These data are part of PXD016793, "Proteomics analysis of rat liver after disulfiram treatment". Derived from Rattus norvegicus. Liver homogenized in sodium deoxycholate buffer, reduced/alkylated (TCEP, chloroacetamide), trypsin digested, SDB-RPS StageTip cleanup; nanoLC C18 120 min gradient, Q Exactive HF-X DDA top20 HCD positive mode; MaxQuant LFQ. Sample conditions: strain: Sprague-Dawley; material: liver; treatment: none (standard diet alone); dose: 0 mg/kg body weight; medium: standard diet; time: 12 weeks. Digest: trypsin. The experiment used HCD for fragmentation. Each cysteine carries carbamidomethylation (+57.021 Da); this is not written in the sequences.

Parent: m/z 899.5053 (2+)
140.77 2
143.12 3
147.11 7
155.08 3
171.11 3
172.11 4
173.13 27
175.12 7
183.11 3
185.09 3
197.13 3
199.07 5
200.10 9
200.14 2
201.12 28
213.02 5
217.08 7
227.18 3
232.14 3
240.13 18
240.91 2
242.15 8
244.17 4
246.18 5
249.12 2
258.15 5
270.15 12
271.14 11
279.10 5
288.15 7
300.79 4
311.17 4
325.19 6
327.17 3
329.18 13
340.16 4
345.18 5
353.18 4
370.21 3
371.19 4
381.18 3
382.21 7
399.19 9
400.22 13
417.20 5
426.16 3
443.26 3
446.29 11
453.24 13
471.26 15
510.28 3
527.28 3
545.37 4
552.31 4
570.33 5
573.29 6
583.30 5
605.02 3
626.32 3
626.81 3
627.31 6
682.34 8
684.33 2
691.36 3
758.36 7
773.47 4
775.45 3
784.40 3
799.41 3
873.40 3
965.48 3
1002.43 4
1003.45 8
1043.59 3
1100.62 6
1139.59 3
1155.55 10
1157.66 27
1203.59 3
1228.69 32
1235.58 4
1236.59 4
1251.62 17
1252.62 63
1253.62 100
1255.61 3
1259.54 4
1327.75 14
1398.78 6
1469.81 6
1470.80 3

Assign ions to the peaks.
147.11: y1 +K, 246.18: y2 +V, 446.29: y4 +SI, 545.37: y5 +V, 773.47: y7 +EV, 1043.59: y10 +NGV, 1100.62: y11 +G, 1157.66: y12 +G, 1228.69: y13 +A, 1327.75: y14 +V, 1398.78: y15 +A, 1469.81: y16 +A, 201.12: b2 +SI, 329.18: b3 +Q, 400.22: b4 +A, 471.26: b5 +A, 570.33: b6 +V, 183.11: b2-H2O, 311.17: b3-H2O, 382.21: b4-H2O, 453.24: b5-H2O, 552.31: b6-H2O, 173.13: a2, 443.26: a5, 242.15: internal AAV, 370.21: internal QAAV

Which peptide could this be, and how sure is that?
SIQAAVAGGNGVEVVSIVK, 0.99

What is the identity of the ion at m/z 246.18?
m/z 246.18 is assigned as y2, that is, the last 2 residues (VK), charge 1+.

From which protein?
Ac2-233 (Igtp, Q7TPJ1), residues 1098 to 1116; number of other genes with the same peptide: 1.

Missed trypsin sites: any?
Missed sites: 0.

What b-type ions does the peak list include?
b2, b3, b4, b5 and b6.